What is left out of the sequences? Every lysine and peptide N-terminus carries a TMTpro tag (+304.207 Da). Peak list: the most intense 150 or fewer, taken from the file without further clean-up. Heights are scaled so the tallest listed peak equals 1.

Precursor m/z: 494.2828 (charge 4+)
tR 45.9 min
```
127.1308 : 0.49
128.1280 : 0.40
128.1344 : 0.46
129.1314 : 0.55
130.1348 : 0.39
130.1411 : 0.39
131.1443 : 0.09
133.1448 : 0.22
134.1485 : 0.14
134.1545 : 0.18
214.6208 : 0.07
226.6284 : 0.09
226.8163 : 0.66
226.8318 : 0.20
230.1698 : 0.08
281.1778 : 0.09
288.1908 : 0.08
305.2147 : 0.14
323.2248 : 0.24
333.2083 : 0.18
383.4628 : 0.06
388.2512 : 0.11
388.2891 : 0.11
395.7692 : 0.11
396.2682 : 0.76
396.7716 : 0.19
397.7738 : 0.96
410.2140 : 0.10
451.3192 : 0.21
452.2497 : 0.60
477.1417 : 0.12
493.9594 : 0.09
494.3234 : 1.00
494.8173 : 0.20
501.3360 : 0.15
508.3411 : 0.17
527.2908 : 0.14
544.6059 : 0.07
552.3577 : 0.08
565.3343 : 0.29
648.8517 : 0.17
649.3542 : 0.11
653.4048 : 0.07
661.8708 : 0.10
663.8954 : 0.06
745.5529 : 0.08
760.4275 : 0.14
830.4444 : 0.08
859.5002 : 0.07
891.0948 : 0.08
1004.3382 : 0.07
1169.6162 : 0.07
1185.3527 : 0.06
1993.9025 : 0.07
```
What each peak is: [(451.32, "y1"), (508.34, "y2"), (760.43, "y4"), (859.50, "y5"), (527.29, "y7++"), (648.85, "y10++"), (452.25, "b1"), (565.33, "b2"), (501.34, "b2-CH4SO"), (305.21, "tag ion"), (127.13, "reporter"), (128.13, "reporter"), (128.13, "reporter"), (129.13, "reporter"), (130.13, "reporter"), (130.14, "reporter"), (131.14, "reporter"), (133.14, "reporter"), (134.15, "reporter"), (134.15, "reporter"), (649.35, "y10++ M+1")]
ID: M[Oxidation]IIATAGHVDHGK (99%)
Modifications: oxidation on M1; Calculated monoisotopic mass: 1973.1014 Da; Precursor error: +0.4 ppm; Explained intensity: 46%; Cleavages seen: 8 of 12; Precursor neutral mass: 1973.102 Da; Residues whose order the peaks leave open: A4-A6, G7-H8, D10-H11

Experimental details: Protein cleavage by trypsin. Instrument used: Orbitrap Fusion Lumos.